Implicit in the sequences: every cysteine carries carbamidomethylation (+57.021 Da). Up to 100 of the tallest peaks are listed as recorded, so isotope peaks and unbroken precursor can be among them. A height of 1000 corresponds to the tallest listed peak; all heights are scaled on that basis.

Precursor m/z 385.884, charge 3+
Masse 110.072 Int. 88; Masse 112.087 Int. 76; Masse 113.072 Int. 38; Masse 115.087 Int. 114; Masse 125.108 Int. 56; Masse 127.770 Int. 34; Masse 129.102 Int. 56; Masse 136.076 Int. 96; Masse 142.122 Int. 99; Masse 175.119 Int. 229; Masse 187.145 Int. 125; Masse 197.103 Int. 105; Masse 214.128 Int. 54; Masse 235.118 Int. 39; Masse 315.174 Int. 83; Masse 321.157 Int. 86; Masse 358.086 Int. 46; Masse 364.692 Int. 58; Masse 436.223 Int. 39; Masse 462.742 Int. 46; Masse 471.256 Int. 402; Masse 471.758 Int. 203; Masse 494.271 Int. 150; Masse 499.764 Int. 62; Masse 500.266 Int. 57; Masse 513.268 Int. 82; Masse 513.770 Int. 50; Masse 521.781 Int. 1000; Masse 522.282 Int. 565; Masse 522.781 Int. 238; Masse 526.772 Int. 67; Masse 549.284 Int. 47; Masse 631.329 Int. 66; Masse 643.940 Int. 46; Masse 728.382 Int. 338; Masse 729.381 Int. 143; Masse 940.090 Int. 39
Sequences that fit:
  ITGRPHGVYR 50%
  LTGRPHGVYR 50%
I/L variants: identical fragment masses.
Fragment assignments for the first candidate: 110.072 imm. H, 112.087 imm. R-NH3, 136.076 imm. Y, 175.119 y1, 187.145 a2, 214.128 internal GR, 235.118 internal PH, 315.174 internal TGR, 321.157 y2-NH3, 364.692 y6++, 462.742 y8-NH3++, 471.256 y8++, 471.758 y8++ iso1, 494.271 y4, 513.268 y9-NH3++, 513.770 y9-NH3++ iso1, 521.781 y9++, 522.282 y9++ iso1, 522.781 y9++ iso2, 631.329 y5, 728.382 y6, 729.381 y6 iso1

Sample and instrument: Proteins were cut into peptides with trypsin. Precursors were fragmented using HCD; instrument: Q Exactive HF.